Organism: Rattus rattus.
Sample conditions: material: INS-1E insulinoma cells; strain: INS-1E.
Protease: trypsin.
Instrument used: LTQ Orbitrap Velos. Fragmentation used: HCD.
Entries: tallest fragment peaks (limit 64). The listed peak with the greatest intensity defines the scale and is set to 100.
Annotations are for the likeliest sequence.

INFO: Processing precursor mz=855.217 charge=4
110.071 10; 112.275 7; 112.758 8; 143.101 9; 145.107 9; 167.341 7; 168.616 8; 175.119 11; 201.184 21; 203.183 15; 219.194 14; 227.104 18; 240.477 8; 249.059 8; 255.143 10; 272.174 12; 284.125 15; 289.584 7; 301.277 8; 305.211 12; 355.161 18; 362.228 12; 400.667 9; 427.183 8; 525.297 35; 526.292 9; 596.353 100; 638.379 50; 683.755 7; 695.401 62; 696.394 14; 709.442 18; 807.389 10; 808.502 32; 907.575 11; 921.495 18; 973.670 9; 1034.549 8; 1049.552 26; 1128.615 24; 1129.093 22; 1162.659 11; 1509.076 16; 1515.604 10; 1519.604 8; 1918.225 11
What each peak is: {"175.12": "y1", "272.17": "y2", "596.35": "y6", "709.44": "y7", "808.50": "y8", "907.58": "y9", "1128.62": "y18++", "362.23": "b1", "525.30": "b2", "638.38": "b3", "695.40": "b4", "921.50": "b6", "1049.55": "b7", "1162.66": "b8", "255.14": "y2-NH3", "227.10": "internal PE", "284.13": "internal GPE", "355.16": "internal PEQ", "305.21": "whole tag", "526.29": "b2 iso1", "696.39": "b4 iso1"}
Best hit: [+304.2054]-GYLGPEQLPDC[+57.0215]LK[+304.2054]GC[+57.0215]DVVVIPAGVPR - 99%
Modifications: an iTRAQ 8-plex tag on the N-terminus, carbamidomethylation on C11, an iTRAQ 8-plex tag on K13 and carbamidomethylation on C15
Molecular formula: C138[13C]14H249N39[15N]2O43S2
Matched intensity: 67%
Cleavages seen: 13 of 25
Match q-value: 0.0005
Neutral mass: 3416.839 Da
Stretches of unproven order: P5-E6, P9-V17, P21-V24